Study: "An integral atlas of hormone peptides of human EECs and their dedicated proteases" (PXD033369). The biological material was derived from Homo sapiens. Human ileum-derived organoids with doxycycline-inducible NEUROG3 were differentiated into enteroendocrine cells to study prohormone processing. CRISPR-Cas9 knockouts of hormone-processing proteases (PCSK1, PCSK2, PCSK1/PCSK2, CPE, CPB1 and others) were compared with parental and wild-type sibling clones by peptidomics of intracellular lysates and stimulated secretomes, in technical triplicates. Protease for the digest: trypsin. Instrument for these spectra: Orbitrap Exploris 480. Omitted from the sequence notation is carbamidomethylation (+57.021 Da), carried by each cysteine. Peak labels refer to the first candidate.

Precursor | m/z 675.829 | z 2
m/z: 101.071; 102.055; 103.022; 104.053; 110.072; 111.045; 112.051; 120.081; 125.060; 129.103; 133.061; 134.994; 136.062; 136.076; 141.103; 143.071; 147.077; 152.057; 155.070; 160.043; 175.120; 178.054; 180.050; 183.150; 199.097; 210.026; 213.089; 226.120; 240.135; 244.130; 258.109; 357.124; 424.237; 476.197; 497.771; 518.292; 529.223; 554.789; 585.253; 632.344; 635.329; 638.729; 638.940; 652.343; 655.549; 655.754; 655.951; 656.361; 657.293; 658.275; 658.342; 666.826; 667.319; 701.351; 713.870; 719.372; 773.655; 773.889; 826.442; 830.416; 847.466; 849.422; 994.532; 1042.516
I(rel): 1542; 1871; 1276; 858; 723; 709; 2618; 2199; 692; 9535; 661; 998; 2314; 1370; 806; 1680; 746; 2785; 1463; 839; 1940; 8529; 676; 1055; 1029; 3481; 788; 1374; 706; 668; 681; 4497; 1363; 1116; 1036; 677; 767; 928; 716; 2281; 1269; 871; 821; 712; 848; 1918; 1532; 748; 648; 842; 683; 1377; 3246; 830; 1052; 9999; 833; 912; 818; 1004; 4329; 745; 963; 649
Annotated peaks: immonium Q at 101.07; immonium E at 102.06; immonium M at 104.05; immonium F at 120.08; y1 at 175.12; b3 at 357.12; y7^2 at 424.24; y8^2 at 497.77; y4 at 518.29; y9^2 at 554.79; y5 at 632.34; precursor-H2O^2 at 666.83; precursor-NH3^2 at 667.32; y6 at 719.37; y7 at 847.47; y8 at 994.53
Match: [Gln->pyro-Glu]-QMNFKSNTLER - 99%
Mods: cyclisation to pyroglutamate on the N-terminus | Calculated monoisotopic mass: 1349.6398 Da | Matched intensity: 36% | Order taken from the database: Q1-M2, T8-E10